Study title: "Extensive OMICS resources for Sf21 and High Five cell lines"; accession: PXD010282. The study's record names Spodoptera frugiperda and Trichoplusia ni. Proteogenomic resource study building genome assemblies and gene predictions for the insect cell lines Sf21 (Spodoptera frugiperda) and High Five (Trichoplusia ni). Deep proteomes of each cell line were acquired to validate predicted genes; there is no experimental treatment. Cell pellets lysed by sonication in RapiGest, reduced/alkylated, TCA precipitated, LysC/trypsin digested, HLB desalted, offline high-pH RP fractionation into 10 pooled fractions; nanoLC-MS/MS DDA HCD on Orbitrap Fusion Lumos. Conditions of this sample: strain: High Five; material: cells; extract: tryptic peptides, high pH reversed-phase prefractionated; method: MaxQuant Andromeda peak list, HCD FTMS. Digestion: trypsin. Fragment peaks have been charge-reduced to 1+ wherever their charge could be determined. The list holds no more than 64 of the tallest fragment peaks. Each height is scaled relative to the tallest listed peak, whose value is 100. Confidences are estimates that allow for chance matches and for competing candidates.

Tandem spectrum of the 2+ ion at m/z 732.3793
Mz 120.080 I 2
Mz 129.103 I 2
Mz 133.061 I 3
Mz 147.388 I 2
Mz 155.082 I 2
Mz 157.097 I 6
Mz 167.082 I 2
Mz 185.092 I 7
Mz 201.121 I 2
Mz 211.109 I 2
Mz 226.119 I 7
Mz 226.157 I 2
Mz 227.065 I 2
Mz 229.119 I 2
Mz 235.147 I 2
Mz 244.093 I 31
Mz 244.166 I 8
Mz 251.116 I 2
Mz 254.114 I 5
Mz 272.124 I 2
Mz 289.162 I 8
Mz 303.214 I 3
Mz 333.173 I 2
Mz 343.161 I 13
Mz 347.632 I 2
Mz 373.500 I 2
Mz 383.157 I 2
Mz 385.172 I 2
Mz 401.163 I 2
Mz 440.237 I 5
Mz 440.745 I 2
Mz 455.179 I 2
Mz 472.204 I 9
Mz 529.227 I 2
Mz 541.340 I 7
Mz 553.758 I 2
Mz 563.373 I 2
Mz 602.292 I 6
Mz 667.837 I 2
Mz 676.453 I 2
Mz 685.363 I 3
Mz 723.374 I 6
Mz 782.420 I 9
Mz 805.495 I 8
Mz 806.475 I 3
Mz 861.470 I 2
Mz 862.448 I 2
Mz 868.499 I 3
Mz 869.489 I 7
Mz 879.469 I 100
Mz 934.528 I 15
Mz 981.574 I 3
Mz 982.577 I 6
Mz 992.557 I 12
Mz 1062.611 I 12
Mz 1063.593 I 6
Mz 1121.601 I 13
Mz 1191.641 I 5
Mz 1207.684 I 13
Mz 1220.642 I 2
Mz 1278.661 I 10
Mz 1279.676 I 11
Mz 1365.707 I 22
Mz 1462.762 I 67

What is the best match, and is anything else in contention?
  DQVELPPPAIDNR, very high, 99%

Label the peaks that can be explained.
- y2, 289.162
- y6, 685.363
- y7, 782.420
- y8, 879.469
- y8++, 440.237
- y9, 992.557
- y10, 1121.601
- b2, 244.093
- b3, 343.161
- b4, 472.204
- y8-NH3, 862.448
- b2-NH3, 227.065
- b4-NH3, 455.179
- prec-H2O++, 723.374
- internal VE-H2O, 211.109
- internal VE, 229.119

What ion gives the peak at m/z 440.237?
m/z 440.237, ion y8++, the last 8 residues (PPPAIDNR), charge 2+.

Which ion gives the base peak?
m/z 879.469 represents y8, namely the last 8 residues (PPPAIDNR), charge 1+.